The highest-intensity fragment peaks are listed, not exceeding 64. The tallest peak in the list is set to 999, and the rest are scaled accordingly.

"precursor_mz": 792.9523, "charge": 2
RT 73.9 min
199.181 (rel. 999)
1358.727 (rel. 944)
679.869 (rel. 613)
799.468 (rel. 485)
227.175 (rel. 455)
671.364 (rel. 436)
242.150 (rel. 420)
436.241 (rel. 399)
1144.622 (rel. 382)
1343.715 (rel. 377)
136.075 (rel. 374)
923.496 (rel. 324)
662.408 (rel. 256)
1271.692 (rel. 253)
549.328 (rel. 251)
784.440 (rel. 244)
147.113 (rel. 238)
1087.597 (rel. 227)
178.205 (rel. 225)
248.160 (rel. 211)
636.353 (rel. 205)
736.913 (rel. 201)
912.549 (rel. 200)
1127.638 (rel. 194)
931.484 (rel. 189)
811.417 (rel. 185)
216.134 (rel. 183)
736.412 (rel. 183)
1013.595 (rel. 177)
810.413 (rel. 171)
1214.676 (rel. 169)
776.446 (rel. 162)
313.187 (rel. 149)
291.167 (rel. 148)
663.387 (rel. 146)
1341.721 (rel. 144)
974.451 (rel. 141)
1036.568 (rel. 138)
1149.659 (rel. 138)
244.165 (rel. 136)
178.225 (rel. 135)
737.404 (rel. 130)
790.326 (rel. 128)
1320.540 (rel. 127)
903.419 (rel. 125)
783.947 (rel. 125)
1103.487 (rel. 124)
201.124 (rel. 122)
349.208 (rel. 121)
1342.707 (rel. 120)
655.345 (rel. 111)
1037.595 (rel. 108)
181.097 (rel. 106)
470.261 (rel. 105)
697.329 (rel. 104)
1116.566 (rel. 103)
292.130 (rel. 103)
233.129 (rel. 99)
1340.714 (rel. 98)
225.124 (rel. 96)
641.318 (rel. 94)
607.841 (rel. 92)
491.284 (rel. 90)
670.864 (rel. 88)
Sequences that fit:
* LLGSSNLPALASQSVK: 0.90
Modifications: none
Molecular formula: C69H121N19O23
Calculated monoisotopic mass: 1583.8883 Da
Error: +1.1 ppm
Bond coverage: 7 of 15
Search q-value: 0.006
Order not shown by the fragments: G3-S4, L7-A11, S12-V15
Matched peaks:
mz,ion
147.113,y1
199.181,a2
227.175,b2
607.841,y12++
670.864,y14-H2O++
671.364,y14-NH3++
679.869,y14++
736.412,y15++
736.913,y15++ isotope
783.947,precursor-H2O++
784.440,precursor-NH3++
1013.595,y10
1037.595,b11
1127.638,y11
1214.676,y12
1340.714,y14-H2O
1341.721,y14-H2O isotope
1358.727,y14
Likely interfering peptide: NLRWTPYQGC[Carbamidomethyl]EALC[Carbamidomethyl]C[Carbamidomethyl]PEPK (3+), giving y2 244.165, y4 470.261, y6 790.326, b7 931.484, y9 1103.487, y11 1320.540

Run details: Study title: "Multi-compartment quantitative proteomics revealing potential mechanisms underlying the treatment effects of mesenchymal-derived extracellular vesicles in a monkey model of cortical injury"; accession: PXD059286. The sample under study is from Macaca mulatta. Sample details: material: depleted plasma; health: cortical injury of primary motor cortex; time: 14 days after injury (before second infusion). Protease for the digest: trypsin. The spectra come from Orbitrap Fusion Lumos, and fragmentation was by HCD.